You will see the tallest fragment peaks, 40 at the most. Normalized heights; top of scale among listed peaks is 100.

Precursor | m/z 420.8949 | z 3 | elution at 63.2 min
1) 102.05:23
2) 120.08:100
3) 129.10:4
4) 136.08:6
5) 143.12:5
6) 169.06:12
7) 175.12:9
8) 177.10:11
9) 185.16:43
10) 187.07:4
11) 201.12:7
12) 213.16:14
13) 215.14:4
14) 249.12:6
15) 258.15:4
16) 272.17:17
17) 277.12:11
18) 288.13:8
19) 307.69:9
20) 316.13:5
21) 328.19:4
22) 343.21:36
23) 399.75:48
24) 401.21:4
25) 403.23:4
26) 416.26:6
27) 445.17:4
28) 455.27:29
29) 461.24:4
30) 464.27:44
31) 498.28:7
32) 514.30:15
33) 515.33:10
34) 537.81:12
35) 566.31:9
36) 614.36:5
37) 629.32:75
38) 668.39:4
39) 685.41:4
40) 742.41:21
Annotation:
102.05  a1
120.08  Imm-F
169.06  b2-H2O
175.12  y1
187.07  b2
249.12  FE-CO internal
258.15  y4 2+
272.17  y2
277.12  FE internal
307.69  y5 2+
316.13  b3-H2O
343.21  y6 2+
399.75  y7 2+
445.17  b4-H2O
455.27  y8-H2O 2+
461.24  FELA internal
464.27  y8 2+
498.28  y4-NH3
537.81  y9 2+
566.31  y10 2+
668.39  y6-NH3
685.41  y6
Suggested sequence: EGFELAVSRPR
Est. probability: 0.99
Modified residues: none; Molecular formula: C55H89N17O17; Calculated mass: 1259.6622 Da; Backbone bonds with an ion: 9 of 10; Order taken from the database: S8-R9
Probably co-isolated: VLDLEPR/2 at m/z 421.24, with b2 213.16, b3 328.19, y3 401.21, y4 514.30, y5 629.32, y6 742.41

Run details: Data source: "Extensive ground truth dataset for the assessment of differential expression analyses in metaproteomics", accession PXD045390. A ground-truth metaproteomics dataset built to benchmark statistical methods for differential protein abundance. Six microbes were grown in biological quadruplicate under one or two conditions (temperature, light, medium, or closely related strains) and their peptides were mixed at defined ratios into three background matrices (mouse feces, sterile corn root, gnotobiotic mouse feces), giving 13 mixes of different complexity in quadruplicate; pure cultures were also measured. Enzymatic digestion was performed using trypsin. Recorded with HCD fragmentation (instrument: Orbitrap Exploris 480).